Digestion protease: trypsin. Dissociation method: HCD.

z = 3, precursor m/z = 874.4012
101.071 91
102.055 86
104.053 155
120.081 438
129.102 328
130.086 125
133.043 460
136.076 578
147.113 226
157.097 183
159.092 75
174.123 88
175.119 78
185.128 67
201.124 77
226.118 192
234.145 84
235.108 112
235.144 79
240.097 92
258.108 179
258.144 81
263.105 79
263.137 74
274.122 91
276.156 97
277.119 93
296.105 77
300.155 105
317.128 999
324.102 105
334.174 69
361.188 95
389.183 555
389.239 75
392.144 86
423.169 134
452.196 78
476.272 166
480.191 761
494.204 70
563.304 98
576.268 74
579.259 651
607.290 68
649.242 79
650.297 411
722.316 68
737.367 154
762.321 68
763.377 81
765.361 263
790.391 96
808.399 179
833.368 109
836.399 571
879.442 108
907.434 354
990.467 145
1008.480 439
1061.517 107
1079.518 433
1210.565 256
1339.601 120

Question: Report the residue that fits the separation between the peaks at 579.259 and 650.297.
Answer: Between the peaks lies a gap of 71.038, matching alanine (A), for which the residue mass is 71.037.

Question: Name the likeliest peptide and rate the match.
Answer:
  (carb)-LC(cam)YVALDFEQEMATVASSSSLEK - strong

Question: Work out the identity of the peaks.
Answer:
317.128 b2
480.191 b3
579.259 b4
136.076 imm Y
133.043 imm C(cam)
120.081 imm F
650.297 b5
129.102 a1
147.113 y1
157.097 b1
808.399 y8
258.108 int. EQ
476.272 y4
104.053 imm M
737.367 y7
423.169 int. C(cam)YV
130.086 y1-17
235.108 int. DF-28
324.102 int. C(cam)Y
300.155 int. ALD
563.304 y5
276.156 y2
790.391 y8-18
277.119 int. FE
240.097 int. EQ-18
101.071 imm Q
102.055 imm E
392.144 int. DFE
763.377 b6
258.144 y2-18
235.144 int. YV-28
263.105 int. DF
452.196 a3
296.105 int. C(cam)Y-28
201.124 int. TV
389.239 y3
263.137 int. YV
494.204 int. C(cam)YVA
334.174 int. YVA
185.128 int. AL

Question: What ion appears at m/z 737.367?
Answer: That's y7 at m/z 737.367, in other words the last 7 residues (SSSSLEK), charge 1+.